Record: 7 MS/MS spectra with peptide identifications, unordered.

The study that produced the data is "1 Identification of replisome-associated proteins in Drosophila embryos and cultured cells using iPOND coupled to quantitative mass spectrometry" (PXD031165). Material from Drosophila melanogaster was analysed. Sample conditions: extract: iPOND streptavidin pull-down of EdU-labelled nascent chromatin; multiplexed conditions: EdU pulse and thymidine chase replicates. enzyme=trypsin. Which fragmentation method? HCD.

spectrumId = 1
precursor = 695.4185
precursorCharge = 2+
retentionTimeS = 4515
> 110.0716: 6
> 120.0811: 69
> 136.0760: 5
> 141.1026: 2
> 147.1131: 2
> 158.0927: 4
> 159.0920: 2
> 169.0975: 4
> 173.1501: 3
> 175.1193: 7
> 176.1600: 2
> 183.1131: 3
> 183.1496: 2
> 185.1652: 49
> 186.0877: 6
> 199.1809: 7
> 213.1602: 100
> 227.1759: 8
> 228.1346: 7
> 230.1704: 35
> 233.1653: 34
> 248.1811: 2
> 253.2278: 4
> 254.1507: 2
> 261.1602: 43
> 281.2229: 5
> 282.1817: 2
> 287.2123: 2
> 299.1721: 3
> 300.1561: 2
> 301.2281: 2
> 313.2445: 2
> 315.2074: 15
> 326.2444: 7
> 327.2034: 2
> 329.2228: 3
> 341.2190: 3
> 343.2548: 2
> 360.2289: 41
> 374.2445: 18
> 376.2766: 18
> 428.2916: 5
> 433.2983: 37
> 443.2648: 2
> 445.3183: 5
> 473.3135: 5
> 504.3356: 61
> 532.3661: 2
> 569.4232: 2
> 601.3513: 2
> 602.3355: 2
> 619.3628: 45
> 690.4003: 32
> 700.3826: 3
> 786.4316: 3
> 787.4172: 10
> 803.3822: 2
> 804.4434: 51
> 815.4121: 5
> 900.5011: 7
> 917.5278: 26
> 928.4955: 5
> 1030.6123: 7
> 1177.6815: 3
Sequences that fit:
1) VLFLLNADAGK(tmt) (prob. 99%)
Labelled peaks:
120.0811 → Imm-F
158.0927 → int NA-CO
185.1652 → a2
186.0877 → int NA
199.1809 → int LL-CO
213.1602 → b2
227.1759 → int LL
228.1346 → int LN
230.1704 → tag ion
233.1653 → int LF-CO
261.1602 → int LF
299.1721 → int LNA
341.2190 → int LLN
360.2289 → b3
374.2445 → int LFL
376.2766 → y1
433.2983 → y2
445.3183 → a4
473.3135 → b4
504.3356 → y3
601.3513 → y4-H2O
602.3355 → y4-NH3
619.3628 → y4
690.4003 → y5
786.4316 → y6-H2O
787.4172 → y6-NH3
804.4434 → y6
900.5011 → y7-NH3
917.5278 → y7
1030.6123 → y8
1177.6815 → y9

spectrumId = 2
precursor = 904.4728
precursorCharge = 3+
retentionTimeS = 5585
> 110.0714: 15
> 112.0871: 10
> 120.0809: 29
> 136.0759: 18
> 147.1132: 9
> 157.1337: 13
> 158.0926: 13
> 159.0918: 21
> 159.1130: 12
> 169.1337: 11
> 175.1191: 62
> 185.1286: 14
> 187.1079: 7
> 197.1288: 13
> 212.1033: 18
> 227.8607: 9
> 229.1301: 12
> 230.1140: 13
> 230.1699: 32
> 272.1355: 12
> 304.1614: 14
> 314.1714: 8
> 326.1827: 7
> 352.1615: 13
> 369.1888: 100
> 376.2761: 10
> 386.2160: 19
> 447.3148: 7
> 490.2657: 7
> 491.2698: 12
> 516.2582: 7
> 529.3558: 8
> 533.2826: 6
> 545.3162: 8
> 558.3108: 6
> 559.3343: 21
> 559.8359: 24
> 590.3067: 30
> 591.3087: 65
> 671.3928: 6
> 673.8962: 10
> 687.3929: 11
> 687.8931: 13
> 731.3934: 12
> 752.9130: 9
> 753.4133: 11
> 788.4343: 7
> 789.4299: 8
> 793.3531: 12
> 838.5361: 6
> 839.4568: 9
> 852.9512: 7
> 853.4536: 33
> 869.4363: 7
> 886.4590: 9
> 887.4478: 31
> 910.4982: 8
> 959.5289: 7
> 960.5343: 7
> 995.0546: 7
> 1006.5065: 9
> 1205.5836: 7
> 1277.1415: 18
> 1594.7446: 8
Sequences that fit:
1) (tmt)-SIVLRGFDQQMAELVAASMEER as its M+2 isotope (prob. 90%)
Labelled peaks:
112.0871 → Imm-R-NH3
120.0809 → Imm-F
158.0926 → y1-NH3
175.1191 → y1
212.1033 → int AAS-H2O
230.1140 → int AAS
230.1699 → tag ion
304.1614 → y2
314.1714 → int AEL
529.3558 → b3
559.3343 → b8^2
559.8359 → b8^2 13C
687.3929 → b10^2
687.8931 → b10^2 13C
752.9130 → b11^2
753.4133 → b11^2 13C
788.4343 → b12^2
793.3531 → y7
838.5361 → b6-NH3
852.9512 → b13^2
853.4536 → b13^2 13C
1205.5836 → y11

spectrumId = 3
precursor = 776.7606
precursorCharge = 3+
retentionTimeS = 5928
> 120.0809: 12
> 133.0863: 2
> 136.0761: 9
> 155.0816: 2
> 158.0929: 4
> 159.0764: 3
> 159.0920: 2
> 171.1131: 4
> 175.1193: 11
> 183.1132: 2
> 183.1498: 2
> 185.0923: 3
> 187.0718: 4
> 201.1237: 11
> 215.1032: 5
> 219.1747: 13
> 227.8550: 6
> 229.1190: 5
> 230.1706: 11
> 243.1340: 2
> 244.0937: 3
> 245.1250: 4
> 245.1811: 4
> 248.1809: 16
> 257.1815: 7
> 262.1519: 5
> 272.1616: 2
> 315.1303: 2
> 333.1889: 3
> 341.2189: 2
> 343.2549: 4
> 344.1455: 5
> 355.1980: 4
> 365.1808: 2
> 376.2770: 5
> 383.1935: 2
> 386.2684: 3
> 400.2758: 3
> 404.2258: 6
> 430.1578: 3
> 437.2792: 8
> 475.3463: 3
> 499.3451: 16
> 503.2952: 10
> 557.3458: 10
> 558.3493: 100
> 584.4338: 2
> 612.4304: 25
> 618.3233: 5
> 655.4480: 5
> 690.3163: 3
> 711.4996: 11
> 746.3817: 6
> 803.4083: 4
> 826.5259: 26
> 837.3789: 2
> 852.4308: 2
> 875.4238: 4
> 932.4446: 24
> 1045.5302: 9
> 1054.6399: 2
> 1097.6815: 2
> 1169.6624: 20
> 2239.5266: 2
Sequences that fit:
1) (tmt)-LGVLVDIDDILGEQDVAASR as its M+1 isotope (prob. 99%)
Labelled peaks:
158.0929 → y1-NH3
175.1193 → y1
230.1706 → tag ion
245.1250 → y2-NH3
262.1519 → y2
315.1303 → int GEQ
333.1889 → y3
343.2549 → b1
344.1455 → int DID
365.1808 → y7-NH3^2
400.2758 → b2
404.2258 → y4
430.1578 → int GEQD
499.3451 → b3
503.2952 → y5
584.4338 → a4
612.4304 → b4
618.3233 → y6
711.4996 → b5
746.3817 → y7
826.5259 → b6
875.4238 → y8
932.4446 → y9
1045.5302 → y10
1054.6399 → b8
1169.6624 → b9

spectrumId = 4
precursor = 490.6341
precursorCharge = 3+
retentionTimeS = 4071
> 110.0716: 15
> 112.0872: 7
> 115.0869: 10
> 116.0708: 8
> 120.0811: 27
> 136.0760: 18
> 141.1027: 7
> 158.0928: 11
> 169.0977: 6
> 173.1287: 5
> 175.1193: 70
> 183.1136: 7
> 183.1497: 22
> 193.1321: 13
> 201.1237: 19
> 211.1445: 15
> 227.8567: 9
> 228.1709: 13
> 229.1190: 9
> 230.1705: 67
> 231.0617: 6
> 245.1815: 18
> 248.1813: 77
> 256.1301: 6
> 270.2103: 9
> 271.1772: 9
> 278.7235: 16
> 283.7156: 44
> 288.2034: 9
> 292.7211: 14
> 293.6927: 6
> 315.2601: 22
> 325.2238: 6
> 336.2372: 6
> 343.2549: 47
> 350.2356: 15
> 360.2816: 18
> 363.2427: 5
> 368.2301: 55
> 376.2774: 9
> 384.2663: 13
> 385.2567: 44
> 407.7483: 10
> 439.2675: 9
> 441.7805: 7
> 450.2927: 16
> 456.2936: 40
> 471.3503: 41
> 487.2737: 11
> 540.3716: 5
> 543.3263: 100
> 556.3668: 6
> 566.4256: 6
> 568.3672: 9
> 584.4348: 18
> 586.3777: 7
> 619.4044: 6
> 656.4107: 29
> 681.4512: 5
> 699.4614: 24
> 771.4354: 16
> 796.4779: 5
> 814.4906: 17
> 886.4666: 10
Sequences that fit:
1) IK(tmt)LDDLSAPLR (prob. 99%)
Labelled peaks:
112.0872 → Imm-R-NH3
141.1027 → int AP-CO
158.0928 → y1-NH3
169.0977 → int AP
173.1287 → int LS-CO
175.1193 → y1
183.1136 → int LS-H2O
183.1497 → int PL-CO
193.1321 → y3^2
201.1237 → int LS
211.1445 → int PL
229.1190 → int LD
230.1705 → tag ion
231.0617 → int DD
256.1301 → int SAP
271.1772 → y2-NH3
283.7156 → b3-H2O^2
288.2034 → y2
292.7211 → b3^2
350.2356 → b4^2
368.2301 → y3-NH3
385.2567 → y3
407.7483 → b5^2
439.2675 → y4-NH3
456.2936 → y4
471.3503 → b2
543.3263 → y5
566.4256 → b3-H2O
584.4348 → b3
586.3777 → int K(tmt)LD
656.4107 → y6
681.4512 → b4-H2O
699.4614 → b4
771.4354 → y7
796.4779 → b5-H2O
814.4906 → b5
886.4666 → y8

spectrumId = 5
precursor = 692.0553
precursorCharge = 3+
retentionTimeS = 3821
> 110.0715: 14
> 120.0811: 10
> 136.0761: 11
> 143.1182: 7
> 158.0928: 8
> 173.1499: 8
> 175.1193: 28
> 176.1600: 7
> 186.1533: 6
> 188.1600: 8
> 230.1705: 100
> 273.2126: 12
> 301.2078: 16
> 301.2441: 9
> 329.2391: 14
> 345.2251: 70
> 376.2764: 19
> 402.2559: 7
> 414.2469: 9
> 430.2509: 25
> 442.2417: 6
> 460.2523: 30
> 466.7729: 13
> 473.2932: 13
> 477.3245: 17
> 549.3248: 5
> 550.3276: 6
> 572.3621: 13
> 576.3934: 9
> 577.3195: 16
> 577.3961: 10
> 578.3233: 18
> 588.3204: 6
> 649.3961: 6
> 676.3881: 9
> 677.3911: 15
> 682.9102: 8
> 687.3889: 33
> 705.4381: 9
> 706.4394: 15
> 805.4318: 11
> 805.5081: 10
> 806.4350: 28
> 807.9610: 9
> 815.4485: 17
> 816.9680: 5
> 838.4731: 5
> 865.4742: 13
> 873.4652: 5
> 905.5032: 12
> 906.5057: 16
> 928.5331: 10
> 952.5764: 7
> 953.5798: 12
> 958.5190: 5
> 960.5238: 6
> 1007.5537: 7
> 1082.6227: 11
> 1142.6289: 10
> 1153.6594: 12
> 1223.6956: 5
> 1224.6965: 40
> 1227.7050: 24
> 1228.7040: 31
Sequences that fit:
1) (tmt)-VSGVDQIVDK(tmt)DN(deam)GIR (prob. 99%)
Labelled peaks:
158.0928 → y1-NH3
175.1193 → y1
230.1705 → tag ion
301.2441 → a1
329.2391 → b1
345.2251 → y3
442.2417 → y4-H2O
460.2523 → y4
466.7729 → y6^2
473.2932 → b3
572.3621 → b4
588.3204 → int DK(tmt)D
687.3889 → b5
807.9610 → b11^2
815.4485 → b6
865.4742 → b12^2
873.4652 → y14^2
928.5331 → b7
1142.6289 → b9

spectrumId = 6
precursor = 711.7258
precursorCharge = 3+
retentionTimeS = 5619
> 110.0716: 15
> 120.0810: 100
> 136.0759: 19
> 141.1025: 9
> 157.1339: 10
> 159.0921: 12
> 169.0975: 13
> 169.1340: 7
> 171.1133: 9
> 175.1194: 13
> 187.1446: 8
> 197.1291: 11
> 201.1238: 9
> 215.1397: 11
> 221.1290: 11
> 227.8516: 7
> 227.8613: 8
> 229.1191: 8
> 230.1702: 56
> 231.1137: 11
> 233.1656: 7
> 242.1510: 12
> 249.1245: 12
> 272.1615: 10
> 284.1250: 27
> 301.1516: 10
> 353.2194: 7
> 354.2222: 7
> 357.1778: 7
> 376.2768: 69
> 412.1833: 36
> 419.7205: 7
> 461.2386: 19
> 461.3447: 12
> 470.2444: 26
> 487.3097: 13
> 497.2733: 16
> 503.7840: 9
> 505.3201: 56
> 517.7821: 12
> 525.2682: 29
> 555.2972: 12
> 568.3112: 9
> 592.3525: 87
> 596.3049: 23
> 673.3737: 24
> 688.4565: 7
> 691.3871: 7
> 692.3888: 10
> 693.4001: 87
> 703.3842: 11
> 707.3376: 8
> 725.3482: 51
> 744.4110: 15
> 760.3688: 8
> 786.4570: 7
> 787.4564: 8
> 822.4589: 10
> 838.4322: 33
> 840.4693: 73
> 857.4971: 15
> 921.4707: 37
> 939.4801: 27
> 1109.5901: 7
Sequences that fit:
1) PADQLAELTLGAIFTSEK(tmt) (prob. 99%)
Labelled peaks:
120.0810 → Imm-F
141.1025 → a2
169.0975 → b2
171.1133 → int LG
187.1446 → int LT-CO
197.1291 → int LT-H2O
215.1397 → int LT
221.1290 → int FT-CO
230.1702 → tag ion
231.1137 → int FT-H2O
242.1510 → int QL
249.1245 → int FT
272.1615 → int TLG
284.1250 → b3
357.1778 → int DQL
376.2768 → y1
412.1833 → b4
487.3097 → y2-H2O
497.2733 → a5
505.3201 → y2
525.2682 → b5
568.3112 → a6
592.3525 → y3
596.3049 → b6
693.4001 → y4
707.3376 → b7-H2O
725.3482 → b7
822.4589 → y5-H2O
838.4322 → b8
840.4693 → y5
921.4707 → b9-H2O
939.4801 → b9
1109.5901 → b11

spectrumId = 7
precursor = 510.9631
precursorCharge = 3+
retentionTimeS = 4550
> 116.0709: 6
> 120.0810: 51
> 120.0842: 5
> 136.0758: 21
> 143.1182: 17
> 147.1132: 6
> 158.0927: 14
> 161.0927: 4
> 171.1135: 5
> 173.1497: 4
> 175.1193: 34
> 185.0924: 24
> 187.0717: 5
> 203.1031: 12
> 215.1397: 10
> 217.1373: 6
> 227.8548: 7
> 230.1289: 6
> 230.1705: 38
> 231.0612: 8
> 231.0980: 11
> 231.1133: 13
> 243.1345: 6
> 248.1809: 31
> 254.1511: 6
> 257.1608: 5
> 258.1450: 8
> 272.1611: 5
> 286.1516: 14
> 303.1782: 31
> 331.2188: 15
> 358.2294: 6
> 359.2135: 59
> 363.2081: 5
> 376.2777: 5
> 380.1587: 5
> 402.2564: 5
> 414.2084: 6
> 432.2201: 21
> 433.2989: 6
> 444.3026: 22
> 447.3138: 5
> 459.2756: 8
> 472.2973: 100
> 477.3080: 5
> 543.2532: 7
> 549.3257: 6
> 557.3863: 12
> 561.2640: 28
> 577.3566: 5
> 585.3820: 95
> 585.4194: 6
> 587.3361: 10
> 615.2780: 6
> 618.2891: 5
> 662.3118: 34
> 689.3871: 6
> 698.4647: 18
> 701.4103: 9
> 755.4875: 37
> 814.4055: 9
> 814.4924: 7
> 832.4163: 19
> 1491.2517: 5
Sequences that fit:
1) (tmt)-ELLLGLTEEQR as its M+1 isotope (prob. 99%)
Labelled peaks:
143.1182 → int LG-CO
158.0927 → y1-NH3
171.1135 → int LG
175.1193 → y1
203.1031 → int TE-CO
215.1397 → int LT
230.1705 → tag ion
231.0980 → int TE
254.1511 → int GLT-H2O
272.1611 → int GLT
286.1516 → y2-NH3
303.1782 → y2
331.2188 → a1
359.2135 → b1
414.2084 → y3-H2O
432.2201 → y3
444.3026 → a2
472.2973 → b2
543.2532 → y4-H2O
557.3863 → a3
561.2640 → y4
585.3820 → b3
662.3118 → y5
698.4647 → b4
755.4875 → b5
814.4055 → y7-H2O
832.4163 → y7